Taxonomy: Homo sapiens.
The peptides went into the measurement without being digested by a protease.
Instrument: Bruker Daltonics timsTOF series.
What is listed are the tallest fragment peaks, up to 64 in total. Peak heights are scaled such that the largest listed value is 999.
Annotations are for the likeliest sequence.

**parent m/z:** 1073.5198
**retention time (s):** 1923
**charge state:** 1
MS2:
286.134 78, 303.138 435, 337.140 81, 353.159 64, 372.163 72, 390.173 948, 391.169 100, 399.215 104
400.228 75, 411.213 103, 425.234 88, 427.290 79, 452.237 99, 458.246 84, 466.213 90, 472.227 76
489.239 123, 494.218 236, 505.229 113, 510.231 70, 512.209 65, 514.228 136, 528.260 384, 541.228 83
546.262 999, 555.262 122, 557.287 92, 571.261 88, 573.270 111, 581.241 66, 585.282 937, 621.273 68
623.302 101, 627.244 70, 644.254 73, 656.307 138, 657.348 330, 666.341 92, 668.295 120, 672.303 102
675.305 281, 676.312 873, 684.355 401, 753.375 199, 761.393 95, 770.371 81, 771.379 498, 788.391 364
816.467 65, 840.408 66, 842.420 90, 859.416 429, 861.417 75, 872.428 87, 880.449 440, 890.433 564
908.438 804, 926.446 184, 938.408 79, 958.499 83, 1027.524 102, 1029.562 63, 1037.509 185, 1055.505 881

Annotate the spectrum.
- b3, 286.13
- y2, 303.14
- y3-H2O, 372.16
- y3, 390.17
- b4, 399.22
- y4, 489.24
- b5, 528.26
- y5, 546.26
- a6, 557.29
- b6, 585.28
- b7-H2O, 666.34
- y6, 675.31
- b7, 684.36
- b8-H2O, 753.38
- y7-H2O, 770.37
- b8, 771.38
- y7, 788.39
- y8, 859.42
- a9, 880.45
- b9-H2O, 890.43
- b9, 908.44
- y9, 958.50
- precursor-H2O, 1055.51

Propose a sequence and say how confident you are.
DVALEGVSHF, 0.99

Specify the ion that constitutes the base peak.
m/z 546.262 = y5; the last 5 residues (GVSHF), charge 1+.

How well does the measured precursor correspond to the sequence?
With a calculated m/z of 1073.5262, the error comes to -6.0 ppm.

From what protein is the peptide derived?
Ferritin light chain (FTL, P02792), residues 42 to 51.